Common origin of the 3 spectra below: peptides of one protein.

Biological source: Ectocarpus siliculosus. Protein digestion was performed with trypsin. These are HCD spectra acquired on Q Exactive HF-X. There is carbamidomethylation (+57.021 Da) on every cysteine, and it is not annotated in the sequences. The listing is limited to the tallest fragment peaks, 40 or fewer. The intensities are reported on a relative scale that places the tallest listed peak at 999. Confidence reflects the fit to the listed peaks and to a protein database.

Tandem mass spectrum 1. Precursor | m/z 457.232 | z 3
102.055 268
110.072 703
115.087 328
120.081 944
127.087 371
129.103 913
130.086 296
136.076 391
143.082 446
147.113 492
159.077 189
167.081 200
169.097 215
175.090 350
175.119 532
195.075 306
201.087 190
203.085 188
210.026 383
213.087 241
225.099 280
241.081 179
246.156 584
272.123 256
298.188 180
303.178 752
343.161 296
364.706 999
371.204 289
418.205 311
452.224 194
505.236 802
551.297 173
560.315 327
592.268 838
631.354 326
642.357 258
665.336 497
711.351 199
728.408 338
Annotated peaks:
y1 +R: 175.119
y3 +AG: 303.178
y4 +D: 418.205
y5 +S: 505.236
y6 +S: 592.268
b5: 452.224
b6 +V: 551.297
b7 +N: 665.336
Imm-H: 110.072
Best hit: GSGHIVNISSDAGR
How sure: 99%

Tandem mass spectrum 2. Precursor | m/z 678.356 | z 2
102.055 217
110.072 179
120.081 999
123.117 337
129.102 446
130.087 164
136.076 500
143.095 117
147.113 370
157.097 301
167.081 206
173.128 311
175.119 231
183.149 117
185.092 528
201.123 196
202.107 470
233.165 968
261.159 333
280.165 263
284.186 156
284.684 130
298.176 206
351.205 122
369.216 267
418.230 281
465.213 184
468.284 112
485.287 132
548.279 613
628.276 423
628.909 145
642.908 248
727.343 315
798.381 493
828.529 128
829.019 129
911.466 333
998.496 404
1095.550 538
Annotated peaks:
y1 +K: 147.113
y4 +CAS: 465.213
y5 +Y: 628.276
y6 +V: 727.343
y7 +A: 798.381
y8 +L: 911.466
y9 +S: 998.496
y10 +P: 1095.550
y10(2+): 548.279
b2 +IF: 261.159
y1-H2O: 129.102
y1-NH3: 130.087
a2: 233.165
internal-PS-CO: 157.097
internal-PS-H2O: 167.081
internal-SL-CO: 173.128
internal-PS: 185.092
internal-SL: 201.123
internal-PSL-H2O: 280.165
internal-PSL: 298.176
internal-PSLA: 369.216
internal-PSLAV: 468.284
Imm-F: 120.081
Imm-Y: 136.076
Best hit: IFPSLAVYCASK
How sure: 99%

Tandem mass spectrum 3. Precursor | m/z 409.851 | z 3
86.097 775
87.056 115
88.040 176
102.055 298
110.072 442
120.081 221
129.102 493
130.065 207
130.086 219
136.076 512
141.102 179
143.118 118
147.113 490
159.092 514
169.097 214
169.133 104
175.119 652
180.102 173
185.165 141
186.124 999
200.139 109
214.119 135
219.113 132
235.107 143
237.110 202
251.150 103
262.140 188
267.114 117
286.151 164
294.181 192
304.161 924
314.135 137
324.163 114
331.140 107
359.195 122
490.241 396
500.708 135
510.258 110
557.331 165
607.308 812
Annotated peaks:
y1 +R: 175.119
y2 +E: 304.161
y3 +W: 490.241
y7(2+): 500.708
y2-H2O: 286.151
y3-NH3(2+): 237.110
a1: 87.056
a2: 200.139
Imm-L/I: 86.097
Imm-D: 88.040
Imm-E: 102.055
Imm-H: 110.072
Imm-W: 159.092
Best hit: NLHEDEWER
How sure: 99%

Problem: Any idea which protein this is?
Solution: NADP-dependent 3-hydroxy acid dehydrogenase YdfG (Esi_0000_0399, D8LBE2).

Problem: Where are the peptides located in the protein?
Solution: NLHEDEWER (102-110), GSGHIVNISSDAGR (134-147), IFPSLAVYCASK (149-160).

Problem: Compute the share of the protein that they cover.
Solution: 35 out of 256 residues (14%).